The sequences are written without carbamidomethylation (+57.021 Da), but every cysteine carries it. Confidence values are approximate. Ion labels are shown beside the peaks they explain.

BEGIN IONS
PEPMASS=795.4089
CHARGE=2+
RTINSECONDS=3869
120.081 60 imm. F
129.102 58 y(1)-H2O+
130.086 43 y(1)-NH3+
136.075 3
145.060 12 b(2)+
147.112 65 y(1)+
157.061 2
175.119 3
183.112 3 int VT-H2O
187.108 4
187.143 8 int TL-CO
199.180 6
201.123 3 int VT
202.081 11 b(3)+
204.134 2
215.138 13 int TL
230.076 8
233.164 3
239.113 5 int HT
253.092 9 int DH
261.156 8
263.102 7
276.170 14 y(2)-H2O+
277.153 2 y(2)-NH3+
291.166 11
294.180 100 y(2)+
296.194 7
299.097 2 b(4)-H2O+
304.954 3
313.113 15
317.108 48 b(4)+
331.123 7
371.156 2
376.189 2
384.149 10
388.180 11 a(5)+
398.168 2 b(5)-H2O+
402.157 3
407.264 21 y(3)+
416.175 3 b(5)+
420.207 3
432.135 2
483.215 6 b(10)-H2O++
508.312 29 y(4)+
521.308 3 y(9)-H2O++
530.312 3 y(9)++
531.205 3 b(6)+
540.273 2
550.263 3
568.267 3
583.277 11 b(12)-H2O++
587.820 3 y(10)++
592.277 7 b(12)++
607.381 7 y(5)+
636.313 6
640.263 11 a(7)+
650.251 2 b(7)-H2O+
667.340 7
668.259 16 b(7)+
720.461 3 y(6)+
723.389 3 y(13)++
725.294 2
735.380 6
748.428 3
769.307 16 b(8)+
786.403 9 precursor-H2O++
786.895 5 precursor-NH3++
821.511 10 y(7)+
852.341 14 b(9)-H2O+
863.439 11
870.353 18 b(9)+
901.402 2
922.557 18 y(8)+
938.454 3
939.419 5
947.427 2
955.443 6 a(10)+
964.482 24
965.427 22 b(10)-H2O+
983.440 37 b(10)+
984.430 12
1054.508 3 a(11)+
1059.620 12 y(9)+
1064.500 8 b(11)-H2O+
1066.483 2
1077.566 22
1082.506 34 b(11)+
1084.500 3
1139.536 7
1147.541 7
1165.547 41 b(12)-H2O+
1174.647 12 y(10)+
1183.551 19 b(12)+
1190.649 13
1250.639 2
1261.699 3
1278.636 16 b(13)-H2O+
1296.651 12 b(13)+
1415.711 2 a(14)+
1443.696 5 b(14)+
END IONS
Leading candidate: SGGDVDHTTLVTLFK
Est. probability: 99%
Other contenders: n/a
PTMs: none; Monoisotopic mass: 1588.8097 Da; Matched intensity: 78%; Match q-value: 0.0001; Protein's organism: Mus musculus; Observed mass: 1588.803 Da; Residues whose order the peaks leave open: S1-G2
Another precursor seems to contribute: DNTALLTQVQTTMR, charge 2, m/z 796.41; its peaks: 175.119 (y(1)+) | 230.076 (b(2)+) | 331.123 (b(3)+) | 636.313 (y(5)+) | 735.380 (y(6)+) | 863.439 (y(7)+) | 964.482 (y(8)+) | 1077.566 (y(9)+) | 1190.649 (y(10)+)

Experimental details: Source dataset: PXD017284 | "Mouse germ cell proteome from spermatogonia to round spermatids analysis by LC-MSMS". This sample is of Mus musculus origin. The sample: material: male germ cells; fraction: fraction 3. Enzyme: trypsin. The measurements used Q Exactive HF as the mass spectrometer and HCD for fragmentation.